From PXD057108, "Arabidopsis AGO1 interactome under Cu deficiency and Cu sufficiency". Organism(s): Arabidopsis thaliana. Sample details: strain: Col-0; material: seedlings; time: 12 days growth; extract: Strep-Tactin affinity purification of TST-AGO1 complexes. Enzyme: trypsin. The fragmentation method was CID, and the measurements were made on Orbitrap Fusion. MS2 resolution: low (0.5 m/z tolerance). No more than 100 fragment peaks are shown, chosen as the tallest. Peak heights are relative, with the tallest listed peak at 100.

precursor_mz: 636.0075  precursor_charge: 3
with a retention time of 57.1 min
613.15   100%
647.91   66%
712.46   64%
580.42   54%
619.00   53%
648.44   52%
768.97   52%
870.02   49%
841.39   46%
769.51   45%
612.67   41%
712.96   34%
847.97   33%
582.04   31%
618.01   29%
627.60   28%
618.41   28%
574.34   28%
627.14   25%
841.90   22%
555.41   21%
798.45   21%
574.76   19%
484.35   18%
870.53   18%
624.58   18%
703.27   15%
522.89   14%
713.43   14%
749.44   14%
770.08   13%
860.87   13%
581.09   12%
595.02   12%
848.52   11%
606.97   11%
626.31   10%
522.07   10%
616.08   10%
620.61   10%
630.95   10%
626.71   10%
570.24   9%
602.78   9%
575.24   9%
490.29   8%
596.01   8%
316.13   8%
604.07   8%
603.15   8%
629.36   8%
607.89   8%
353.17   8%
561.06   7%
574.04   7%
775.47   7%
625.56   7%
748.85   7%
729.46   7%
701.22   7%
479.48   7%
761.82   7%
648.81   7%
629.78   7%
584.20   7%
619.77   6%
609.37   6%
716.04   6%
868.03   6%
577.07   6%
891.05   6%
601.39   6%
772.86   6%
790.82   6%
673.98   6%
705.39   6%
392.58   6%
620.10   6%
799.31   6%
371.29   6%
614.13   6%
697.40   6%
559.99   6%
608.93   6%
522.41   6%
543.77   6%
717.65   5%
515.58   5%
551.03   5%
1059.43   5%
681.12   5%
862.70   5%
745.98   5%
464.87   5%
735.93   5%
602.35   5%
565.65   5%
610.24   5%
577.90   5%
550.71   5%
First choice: AVVSSPLGGEFLTDC[Carbamidomethyl]LLK (0.90)
Modified residues: carbamidomethylation on C15
Precursor error: +4.7 ppm
Intensity explained: 8%
Cleavages seen: 5 of 17
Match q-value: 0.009
Observed mass: 1905.001 Da
Interpreted peaks: [(648.44, "y5"), (749.44, "y6 +T"), (627.14, "y11++"), (775.47, "y14++ +SPL"), (522.89, "b11++"), (570.24, "y9++ or b12-H2O++")]